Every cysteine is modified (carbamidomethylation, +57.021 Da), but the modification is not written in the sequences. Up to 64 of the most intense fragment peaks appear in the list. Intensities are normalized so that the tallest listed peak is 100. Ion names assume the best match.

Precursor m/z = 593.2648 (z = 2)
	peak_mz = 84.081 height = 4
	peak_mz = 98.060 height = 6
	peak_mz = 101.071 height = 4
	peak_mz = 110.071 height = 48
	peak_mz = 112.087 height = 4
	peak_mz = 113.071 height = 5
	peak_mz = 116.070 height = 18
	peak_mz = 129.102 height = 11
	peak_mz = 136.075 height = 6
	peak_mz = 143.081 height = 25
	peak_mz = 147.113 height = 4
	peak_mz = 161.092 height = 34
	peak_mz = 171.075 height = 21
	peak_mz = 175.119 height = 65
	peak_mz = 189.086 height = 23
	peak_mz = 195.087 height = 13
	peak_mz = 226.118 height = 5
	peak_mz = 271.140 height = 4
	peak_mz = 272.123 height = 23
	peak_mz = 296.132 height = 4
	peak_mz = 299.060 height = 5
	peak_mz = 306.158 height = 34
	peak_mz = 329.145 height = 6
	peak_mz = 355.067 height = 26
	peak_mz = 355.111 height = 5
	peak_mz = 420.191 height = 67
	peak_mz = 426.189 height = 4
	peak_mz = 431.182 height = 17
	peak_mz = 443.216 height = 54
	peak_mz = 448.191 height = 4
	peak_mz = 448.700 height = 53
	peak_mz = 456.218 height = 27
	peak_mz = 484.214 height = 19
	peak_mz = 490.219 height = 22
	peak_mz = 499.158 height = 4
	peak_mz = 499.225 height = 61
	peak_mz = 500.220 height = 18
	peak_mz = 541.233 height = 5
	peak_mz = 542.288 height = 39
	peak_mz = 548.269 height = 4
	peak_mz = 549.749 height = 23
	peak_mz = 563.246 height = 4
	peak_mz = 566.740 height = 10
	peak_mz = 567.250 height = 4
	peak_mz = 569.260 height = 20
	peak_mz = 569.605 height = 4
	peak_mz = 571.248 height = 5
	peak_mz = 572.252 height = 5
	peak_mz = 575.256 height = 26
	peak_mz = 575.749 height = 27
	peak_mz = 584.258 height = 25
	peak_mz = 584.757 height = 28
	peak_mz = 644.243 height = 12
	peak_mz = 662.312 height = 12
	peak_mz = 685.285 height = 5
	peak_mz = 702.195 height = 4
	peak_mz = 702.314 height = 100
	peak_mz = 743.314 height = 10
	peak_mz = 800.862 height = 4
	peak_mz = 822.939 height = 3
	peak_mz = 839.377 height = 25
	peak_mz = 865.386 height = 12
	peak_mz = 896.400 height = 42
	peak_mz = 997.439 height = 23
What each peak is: y1 +R (175.119), y2 +M (306.158), y3 +H (443.216), y4 +V (542.288), y5 +C (702.314), y6 +H (839.377), y6++ (420.191), y7 +G (896.400), y7++ (448.700), y8 +T (997.439), y8++ (499.225), y9++ +T (549.749), b2 +ST (189.086), b5 +TGH (484.214), b6 +C (644.243), b7 +V (743.314), y3-NH3 (426.189), y5-NH3 (685.285), y8-H2O++ (490.219), y9-NH3++ (541.233), b2-H2O (171.075), b3-H2O (272.123), b4-H2O (329.145), a2 (161.092), a5 (456.218), prec-H2O++ (584.258), prec-NH3++ (584.757), internal GH (195.087), internal TGH (296.132), imm H (110.071), imm R-NH3 (112.087)
Possible sequences:
1) STTGHCVHMR [0.99]
PTMs: only the fixed ones
Chemical formula: C46H76N18O15S2
Calculated mass: 1184.5179 Da
Bonds covered: 9 of 9
Measured neutral mass: 1184.515 Da
Residues the ladder does not order: none

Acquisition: The biological material was derived from Homo sapiens. The sample: strain: K562; treatment: none (nuclear proteome); extract: nuclear extract, FASP digest; method: label-free, UPS2 spike-in. The data were collected using HCD fragmentation.